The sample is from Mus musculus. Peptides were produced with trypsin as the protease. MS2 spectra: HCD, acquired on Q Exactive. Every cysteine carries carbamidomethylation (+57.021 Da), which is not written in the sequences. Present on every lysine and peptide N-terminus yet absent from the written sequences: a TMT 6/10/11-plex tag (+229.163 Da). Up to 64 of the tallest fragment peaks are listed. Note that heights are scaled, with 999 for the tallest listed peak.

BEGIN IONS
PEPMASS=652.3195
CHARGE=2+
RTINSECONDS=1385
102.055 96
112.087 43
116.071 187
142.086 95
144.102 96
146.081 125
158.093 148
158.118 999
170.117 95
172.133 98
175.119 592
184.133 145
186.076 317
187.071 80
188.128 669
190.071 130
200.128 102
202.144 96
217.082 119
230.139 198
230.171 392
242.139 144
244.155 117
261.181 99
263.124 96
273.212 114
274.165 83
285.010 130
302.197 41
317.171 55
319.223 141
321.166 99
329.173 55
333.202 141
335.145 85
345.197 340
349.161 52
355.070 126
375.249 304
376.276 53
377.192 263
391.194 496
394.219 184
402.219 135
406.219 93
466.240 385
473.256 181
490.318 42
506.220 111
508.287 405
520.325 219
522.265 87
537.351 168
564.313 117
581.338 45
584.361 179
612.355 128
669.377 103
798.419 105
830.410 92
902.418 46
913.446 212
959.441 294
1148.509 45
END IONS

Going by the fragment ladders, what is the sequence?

Converting the precursor at m/z 652.3195 (2+) to neutral mass gives 1302.624 Da.

y series read C-terminus first; origin at water plus a proton (19.018):
y1 175.119: +156.101 = R
y3 391.194: +216.075 = perhaps D + T, or E + S (order unknown)
y4 506.220: +115.026 = D
y ion 902.418: +396.198 = unidentified residues
y ion 959.441: +57.023 = G
Intact peptide (MH+) less the final y ion: 344.19 = D with the terminal +229.16

Reading from the N-terminal end, the b series starts at a proton (1.007):
b1 345.197: +344.190 = D with the terminal +229.16
b2 402.219: +57.022 = G
b4 612.355: +210.136 = perhaps L/I + P (order unknown)
b5 669.377: +57.022 = G
b6 798.419: +129.042 = E
b7 913.446: +115.027 = D
MH+ less water exceeds the last b ion by 372.18, corresponding to maybe W + W

Combined: DG[210.136 Da]GED[216.075 Da]R. These steps give only the mass of each gap.

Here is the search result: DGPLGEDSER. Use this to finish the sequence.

210.136 Da is PL, whose residues add up to 210.137.
216.075 Da is SE, whose residues add up to 216.075.
Peptide mass: 1302.625 Da (calculated).

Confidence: high, 99%
What each peak is: imm(E) (102.055), imm(R-NH3) (112.087), y1-NH3+ (158.093), y1+ (175.119), whole tag (230.171), b1+ (345.197), y3+ (391.194), b2+ (402.219), y4+ (506.220), a4+ (584.361), b4+ (612.355), b5+ (669.377), b6+ (798.419), y8+ (902.418), b7+ (913.446), y9+ (959.441)